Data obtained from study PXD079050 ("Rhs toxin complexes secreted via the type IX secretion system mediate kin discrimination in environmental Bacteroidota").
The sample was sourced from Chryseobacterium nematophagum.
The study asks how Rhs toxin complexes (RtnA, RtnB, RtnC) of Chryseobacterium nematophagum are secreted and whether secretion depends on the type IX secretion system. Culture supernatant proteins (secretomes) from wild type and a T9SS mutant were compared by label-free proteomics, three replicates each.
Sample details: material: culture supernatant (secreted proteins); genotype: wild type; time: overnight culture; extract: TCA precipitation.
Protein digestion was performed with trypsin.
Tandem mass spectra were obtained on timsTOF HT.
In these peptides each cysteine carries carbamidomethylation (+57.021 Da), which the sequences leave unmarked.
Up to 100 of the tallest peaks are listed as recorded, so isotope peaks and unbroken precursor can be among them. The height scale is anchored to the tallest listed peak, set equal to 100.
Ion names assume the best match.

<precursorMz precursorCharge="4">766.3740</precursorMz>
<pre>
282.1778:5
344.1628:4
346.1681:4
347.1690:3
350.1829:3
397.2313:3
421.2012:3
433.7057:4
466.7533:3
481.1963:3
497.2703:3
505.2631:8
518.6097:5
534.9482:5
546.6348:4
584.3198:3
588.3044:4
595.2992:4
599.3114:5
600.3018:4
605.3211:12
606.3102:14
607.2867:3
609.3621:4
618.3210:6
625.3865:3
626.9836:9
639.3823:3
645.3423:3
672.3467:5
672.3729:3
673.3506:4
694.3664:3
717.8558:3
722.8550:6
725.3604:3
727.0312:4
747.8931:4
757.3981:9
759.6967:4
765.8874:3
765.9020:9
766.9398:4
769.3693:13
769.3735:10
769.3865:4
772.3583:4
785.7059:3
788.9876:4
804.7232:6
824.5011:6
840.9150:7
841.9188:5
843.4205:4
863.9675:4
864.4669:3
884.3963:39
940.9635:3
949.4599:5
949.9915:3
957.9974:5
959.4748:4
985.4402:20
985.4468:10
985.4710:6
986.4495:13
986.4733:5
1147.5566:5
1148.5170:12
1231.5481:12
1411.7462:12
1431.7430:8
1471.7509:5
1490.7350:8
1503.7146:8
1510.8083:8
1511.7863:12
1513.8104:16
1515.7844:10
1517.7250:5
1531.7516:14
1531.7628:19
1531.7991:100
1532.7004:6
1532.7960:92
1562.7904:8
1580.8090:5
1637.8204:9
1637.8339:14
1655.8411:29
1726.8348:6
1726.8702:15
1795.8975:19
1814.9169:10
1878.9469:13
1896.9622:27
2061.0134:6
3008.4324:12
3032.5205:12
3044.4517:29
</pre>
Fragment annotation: b3-H2O+ (282.1778); internal-PVM[Oxidation] (344.1628); y8-H2O++ (433.7057); internal-TYTD (481.1963); y5+ (505.2631); y6-H2O+ (588.3044); y6+ (606.3102); b6+ (639.3823); b21+++ (727.0312); b14-NH3++ (747.8931); y7+ (769.3735); b8+ (824.5011); y8+ (884.3963); b19-NH3++ (949.4599); b19++ (957.9974); y9+ (985.4468); b22++ (1147.5566); y10+ (1148.5170); y11-H2O+ (1231.5481); b14+ (1511.7863); b15-H2O+ (1580.8090); b16-H2O+ (1637.8339); b16+ (1655.8411); b17+ (1726.8702); b18-H2O+ (1795.8975); b19-H2O+ (1896.9622); b20-NH3+ (2061.0134)
What it could be:
1. VTVKPNGKPVM[Oxidation]ENTSGASTYTDYTGVN[Deamidated]SK [strong]
PTMs: oxidation on M11 and deamidation on N27
Calculated mass: 3061.4550 Da
Backbone bonds with an ion: 11 of 28
Stretches of unproven order: V1-N6, G7-K8, P9-T14, S15-G16, S18-T19, G25-K29